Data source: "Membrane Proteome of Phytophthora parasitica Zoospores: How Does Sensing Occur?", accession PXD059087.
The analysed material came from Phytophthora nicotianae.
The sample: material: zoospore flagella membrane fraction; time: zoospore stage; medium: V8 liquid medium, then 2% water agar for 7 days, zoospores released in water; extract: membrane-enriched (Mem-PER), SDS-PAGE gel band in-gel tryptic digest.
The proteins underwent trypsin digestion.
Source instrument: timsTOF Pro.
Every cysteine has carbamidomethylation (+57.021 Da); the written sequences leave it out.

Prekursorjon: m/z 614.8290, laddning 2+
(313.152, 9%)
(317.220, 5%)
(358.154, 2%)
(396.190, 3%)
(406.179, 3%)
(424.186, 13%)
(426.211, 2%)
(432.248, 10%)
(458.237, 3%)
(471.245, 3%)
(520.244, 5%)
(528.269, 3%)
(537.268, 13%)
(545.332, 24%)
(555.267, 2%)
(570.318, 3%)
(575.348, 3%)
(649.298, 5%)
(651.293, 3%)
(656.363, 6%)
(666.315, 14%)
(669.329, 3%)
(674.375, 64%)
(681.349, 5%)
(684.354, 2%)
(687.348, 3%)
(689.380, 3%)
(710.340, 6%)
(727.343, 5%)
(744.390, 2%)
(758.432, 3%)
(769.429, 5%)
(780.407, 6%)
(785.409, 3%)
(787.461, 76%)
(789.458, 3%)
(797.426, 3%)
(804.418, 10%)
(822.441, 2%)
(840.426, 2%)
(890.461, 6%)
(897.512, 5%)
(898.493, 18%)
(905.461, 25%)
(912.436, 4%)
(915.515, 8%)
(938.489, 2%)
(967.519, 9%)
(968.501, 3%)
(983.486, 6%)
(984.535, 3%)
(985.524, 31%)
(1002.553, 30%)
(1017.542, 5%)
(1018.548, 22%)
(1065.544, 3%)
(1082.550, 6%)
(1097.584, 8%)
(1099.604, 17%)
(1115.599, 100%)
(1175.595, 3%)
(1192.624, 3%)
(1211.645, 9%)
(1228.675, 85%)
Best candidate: Q[Deamidated]PSQLELDVAK
Assignment confidence: 95%
Next best: none in contention
Modifications: deamidation on Q1; Chemical formula: C53H89N13O20; Calculated mass: 1227.6347 Da; Error: +7.1 ppm; Intensity explained: 48%; Order not shown by the fragments: V9-A10
Peak assignments:
- y7, 787.461
- y6, 674.375
- y9-NH3, 985.524
- y9, 1002.553
- y5, 545.332
- y8-NH3, 898.493
- y10, 1099.604
- b6-H2O, 666.315
- b4-H2O, 424.186
- b5-H2O, 537.268
- y4, 432.248
- internal-PSQ, 313.152
- y8, 915.515
- y6-H2O, 656.363
- b10, 1082.550
- y3, 317.220
- y8-H2O, 897.512
- b8, 912.436
- internal-LELD, 471.245
- y9-H2O, 984.535